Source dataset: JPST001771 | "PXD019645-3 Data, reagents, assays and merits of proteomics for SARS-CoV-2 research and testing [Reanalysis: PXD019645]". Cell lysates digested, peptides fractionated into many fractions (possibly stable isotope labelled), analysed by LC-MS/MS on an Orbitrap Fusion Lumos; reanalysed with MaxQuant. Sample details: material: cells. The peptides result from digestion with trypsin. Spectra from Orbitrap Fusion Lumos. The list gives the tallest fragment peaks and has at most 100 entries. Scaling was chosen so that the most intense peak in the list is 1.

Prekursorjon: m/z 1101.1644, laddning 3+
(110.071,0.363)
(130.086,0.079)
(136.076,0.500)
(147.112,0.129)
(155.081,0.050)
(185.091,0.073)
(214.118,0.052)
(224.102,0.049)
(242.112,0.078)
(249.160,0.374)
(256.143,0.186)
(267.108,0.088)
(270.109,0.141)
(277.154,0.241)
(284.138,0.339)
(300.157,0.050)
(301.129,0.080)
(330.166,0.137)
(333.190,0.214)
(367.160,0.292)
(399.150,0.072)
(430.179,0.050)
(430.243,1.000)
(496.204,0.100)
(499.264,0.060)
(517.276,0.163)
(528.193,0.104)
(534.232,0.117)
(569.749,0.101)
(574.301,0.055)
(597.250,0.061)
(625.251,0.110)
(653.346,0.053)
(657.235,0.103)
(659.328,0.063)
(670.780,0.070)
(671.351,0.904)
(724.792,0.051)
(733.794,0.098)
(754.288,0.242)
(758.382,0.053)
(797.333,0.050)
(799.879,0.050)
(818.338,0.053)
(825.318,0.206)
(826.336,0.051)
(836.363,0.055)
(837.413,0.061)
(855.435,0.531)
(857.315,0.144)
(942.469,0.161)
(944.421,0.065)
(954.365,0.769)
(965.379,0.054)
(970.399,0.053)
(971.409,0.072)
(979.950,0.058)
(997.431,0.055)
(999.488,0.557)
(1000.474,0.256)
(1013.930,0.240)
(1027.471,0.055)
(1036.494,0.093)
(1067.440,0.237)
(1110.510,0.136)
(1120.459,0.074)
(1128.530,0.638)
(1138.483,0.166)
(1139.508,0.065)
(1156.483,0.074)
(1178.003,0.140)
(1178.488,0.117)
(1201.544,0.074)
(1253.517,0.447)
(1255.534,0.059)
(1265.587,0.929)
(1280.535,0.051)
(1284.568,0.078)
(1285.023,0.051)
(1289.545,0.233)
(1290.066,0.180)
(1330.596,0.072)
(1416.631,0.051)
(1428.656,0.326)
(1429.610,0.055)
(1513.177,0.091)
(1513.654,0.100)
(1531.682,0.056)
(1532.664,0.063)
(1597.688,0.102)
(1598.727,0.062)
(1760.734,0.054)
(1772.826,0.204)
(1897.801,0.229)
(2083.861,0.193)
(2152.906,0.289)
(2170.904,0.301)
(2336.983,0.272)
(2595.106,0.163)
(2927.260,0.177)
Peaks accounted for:
| m/z | ion |
|---|---|
| 430.243 | y3+ |
| 1265.587 | y12+ |
| 671.351 | y6+ |
| 1128.530 | y11+ |
| 999.488 | y10+ |
| 855.435 | y8+ |
| 136.076 | imm. Y |
| 249.160 | a2+ |
| 110.071 | imm. H |
| 284.138 | int(PW) |
| 1428.656 | y13+ |
| 367.160 | int(PPGD) |
| 277.154 | b2+ |
| 333.190 | y2+ |
| 1772.826 | y17+ |
| 256.143 | int(PW-CO) |
| 517.276 | y4+ |
| 942.469 | y9+ |
| 270.109 | int(PGD) |
| 1110.510 | y11-H2O+ |
| 147.112 | y1+ |
| 528.193 | int(PGDEE) |
| 657.235 | int(PGDEEE) |
| 496.204 | int(PPGDE) |
| 1036.494 | y20++ |
| 1513.177 | y29++ |
| 267.108 | int(HE) |
| 301.129 | int(YH) |
| 130.086 | y1-NH3+ |
| 242.112 | int(GSP) |
| 185.091 | int(SP) |
| 399.150 | int(PGDE) |
| 944.421 | y18++ |
| 837.413 | y8-H2O+ |
| 499.264 | y4-H2O+ |
| 979.950 | y19++ |
| 574.301 | y5+ |
| 1027.471 | y20-H2O++ |
| 1760.734 | b17+ |
| 653.346 | y6-H2O+ |
| 758.382 | y7+ |
| 300.157 | int(LAD) |
| 799.879 | y15++ |
| 155.081 | int(PG) |
| 224.102 | int(GSP-H2O) |
Possible sequences:
* LYPPGDEEEAELADSSGLYHEGSPSPGSPWK [very strong]
Formula: C146H209N35O53
Intensity explained: 57%
Backbone bonds with an ion: 20 of 30
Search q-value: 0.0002